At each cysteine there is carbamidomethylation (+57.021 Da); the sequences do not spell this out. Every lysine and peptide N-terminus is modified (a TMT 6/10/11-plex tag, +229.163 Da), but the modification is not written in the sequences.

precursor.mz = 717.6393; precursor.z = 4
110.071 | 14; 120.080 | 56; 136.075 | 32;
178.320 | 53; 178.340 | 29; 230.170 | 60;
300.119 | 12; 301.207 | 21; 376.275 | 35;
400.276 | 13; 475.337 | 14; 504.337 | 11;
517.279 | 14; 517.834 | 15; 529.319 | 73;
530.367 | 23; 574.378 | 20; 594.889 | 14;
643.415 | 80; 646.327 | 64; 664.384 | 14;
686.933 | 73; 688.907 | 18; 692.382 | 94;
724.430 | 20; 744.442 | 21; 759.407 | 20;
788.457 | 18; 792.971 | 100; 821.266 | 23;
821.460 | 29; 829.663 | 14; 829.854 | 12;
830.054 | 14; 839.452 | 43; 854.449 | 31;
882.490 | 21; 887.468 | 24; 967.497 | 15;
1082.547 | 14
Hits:
  AVEYFQDNSPDSPELNKVK 0.99
Modified residues: only the fixed ones | Calculated mass: 2866.5321 Da | Share of listed intensity explained: 64% | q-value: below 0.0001 | Organism: Homo sapiens | Residues whose order the peaks leave open: N8-S9, L15-K17
Peak identities:
110.071 | 14 ?; 120.080 | 56 F immonium; 136.075 | 32 Y immonium;
178.320 | 53 ?; 178.340 | 29 ?; 230.170 | 60 intact tag;
300.119 | 12 int(SPD); 301.207 | 21 b1; 376.275 | 35 y1;
400.276 | 13 b2; 475.337 | 14 y2; 504.337 | 11 ?;
517.279 | 14 ?; 517.834 | 15 ?; 529.319 | 73 b3;
530.367 | 23 y5 2+; 574.378 | 20 ?; 594.889 | 14 y6 2+;
643.415 | 80 y7 2+; 646.327 | 64 ?; 664.384 | 14 a4;
686.933 | 73 y8 2+; 688.907 | 18 ?; 692.382 | 94 b4;
724.430 | 20 ?; 744.442 | 21 y9 2+; 759.407 | 20 ?;
788.457 | 18 ?; 792.971 | 100 y10 2+; 821.266 | 23 ?;
821.460 | 29 ?; 829.663 | 14 ?; 829.854 | 12 ?;
830.054 | 14 ?; 839.452 | 43 b5; 854.449 | 31 ?;
882.490 | 21 ?; 887.468 | 24 ?; 967.497 | 15 b6;
1082.547 | 14 b7

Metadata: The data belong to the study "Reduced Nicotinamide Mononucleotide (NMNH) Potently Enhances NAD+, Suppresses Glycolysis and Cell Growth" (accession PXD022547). The sample material stems from Homo sapiens. Conditions of this sample: material: cultured cells. For digestion, trypsin was used. Mass spectrometer Orbitrap Fusion Lumos, fragmentation HCD.